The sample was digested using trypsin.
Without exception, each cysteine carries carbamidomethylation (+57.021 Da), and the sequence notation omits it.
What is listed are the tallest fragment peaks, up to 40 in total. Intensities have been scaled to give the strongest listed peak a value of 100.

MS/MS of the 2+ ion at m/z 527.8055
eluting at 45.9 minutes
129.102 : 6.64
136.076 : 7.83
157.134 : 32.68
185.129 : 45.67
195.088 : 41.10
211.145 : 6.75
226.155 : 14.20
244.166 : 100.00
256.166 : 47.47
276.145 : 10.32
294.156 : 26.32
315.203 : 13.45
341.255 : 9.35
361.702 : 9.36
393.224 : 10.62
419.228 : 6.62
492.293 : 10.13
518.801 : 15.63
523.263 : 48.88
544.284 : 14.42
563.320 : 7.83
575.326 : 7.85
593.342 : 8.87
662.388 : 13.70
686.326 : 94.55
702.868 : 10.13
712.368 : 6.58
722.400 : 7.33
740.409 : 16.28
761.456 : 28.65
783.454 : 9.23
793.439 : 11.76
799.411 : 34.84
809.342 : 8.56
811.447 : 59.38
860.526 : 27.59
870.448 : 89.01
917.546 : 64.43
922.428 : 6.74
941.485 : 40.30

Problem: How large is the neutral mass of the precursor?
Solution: The neutral mass is 1053.596 Da, from (m/z − 1.00728) × 2.

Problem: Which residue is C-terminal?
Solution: Lysine, i.e. K.

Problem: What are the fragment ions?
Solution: {"244.166": "y2", "315.203": "y3", "563.320": "y5", "662.388": "y6", "761.456": "y7", "860.526": "y8", "917.546": "y9", "195.088": "b2", "294.156": "b3", "393.224": "b4", "492.293": "b5", "593.342": "b6", "740.409": "b7", "811.447": "b8", "129.102": "y1-H2O", "226.155": "y2-H2O", "276.145": "b3-H2O", "575.326": "b6-H2O", "722.400": "b7-H2O", "361.702": "b7-H2O++", "793.439": "b8-H2O", "783.454": "a8", "518.801": "precursor-H2O++", "419.228": "internal-VTFA"}

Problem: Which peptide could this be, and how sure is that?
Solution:
  HGVVVTFAPK | 99%
Apparently also in the isolation window: IAALYGYQR (2+, m/z 527.79): b2 185.129, b3 256.166, y4 523.263, y5 686.326, y6 799.411, y7 870.448, y8 941.485